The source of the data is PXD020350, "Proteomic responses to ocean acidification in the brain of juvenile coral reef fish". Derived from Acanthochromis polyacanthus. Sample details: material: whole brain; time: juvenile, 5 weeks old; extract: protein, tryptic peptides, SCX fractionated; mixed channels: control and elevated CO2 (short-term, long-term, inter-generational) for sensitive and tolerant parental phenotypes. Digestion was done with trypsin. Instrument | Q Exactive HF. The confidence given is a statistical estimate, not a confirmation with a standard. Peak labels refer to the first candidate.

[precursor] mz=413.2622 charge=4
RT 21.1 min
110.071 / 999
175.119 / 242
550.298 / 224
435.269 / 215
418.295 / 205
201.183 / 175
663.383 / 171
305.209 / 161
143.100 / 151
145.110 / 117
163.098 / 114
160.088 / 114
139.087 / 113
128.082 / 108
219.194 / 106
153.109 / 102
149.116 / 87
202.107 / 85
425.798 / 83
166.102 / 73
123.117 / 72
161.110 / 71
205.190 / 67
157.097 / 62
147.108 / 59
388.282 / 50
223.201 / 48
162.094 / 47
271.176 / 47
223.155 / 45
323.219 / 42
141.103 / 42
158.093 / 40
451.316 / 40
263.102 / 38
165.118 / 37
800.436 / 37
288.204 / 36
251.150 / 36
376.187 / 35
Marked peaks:
  175.119 y1
  288.204 y2
  435.269 y3
  550.298 y4
  663.383 y5
  800.436 y6
  418.295 b1
  425.798 b2(2+)
  158.093 y1-NH3
  271.176 y2-NH3
  223.155 internal-HL-CO
  251.150 internal-HL
  263.102 internal-DF
  376.187 internal-LDF
  110.071 immonium H
  305.209 tag ion
Best match: [iTRAQ8plex]-LK[iTRAQ8plex]HLDFLR
How sure: 99%
Modified residues: an iTRAQ 8-plex tag on the N-terminus and an iTRAQ 8-plex tag on K2 | Chemical formula: C63[13C]14H128N20[15N]2O17 | Theoretical neutral mass: 1649.0238 Da | Explained intensity: 57% | Measured neutral mass: 1649.020 Da | Order taken from the database: none